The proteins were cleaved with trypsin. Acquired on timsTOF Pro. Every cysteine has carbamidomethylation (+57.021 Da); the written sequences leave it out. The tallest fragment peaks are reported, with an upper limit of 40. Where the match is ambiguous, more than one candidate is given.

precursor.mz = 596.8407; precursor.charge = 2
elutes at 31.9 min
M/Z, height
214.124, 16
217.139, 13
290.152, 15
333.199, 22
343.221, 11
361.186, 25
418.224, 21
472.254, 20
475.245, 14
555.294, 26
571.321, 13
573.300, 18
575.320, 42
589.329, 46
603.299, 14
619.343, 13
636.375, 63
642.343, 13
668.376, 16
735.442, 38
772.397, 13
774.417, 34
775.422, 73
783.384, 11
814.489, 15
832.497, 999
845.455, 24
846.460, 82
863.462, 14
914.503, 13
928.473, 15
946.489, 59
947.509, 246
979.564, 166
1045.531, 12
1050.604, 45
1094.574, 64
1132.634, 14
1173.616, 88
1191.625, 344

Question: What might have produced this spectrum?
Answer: AAAFPVFQTIK [0.99]

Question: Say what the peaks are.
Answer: AAF internal 290.15, b4 361.19, PVFQ internal 472.25, y5-NH3 619.34, y5 636.38, y6 735.44, y7-H2O 814.49, y7 832.50, y8 979.56, y9 1050.60

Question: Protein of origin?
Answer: ABC transporter B family member 11 (L916_11492, W2IT39), residues 365 to 375 (other genes whose proteins hold it: 1).

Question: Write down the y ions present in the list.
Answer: y5, y6, y7, y8 and y9.

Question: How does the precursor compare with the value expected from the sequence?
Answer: The expected m/z is 596.8399, making the error +1.4 ppm.

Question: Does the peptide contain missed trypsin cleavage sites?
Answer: No missed sites.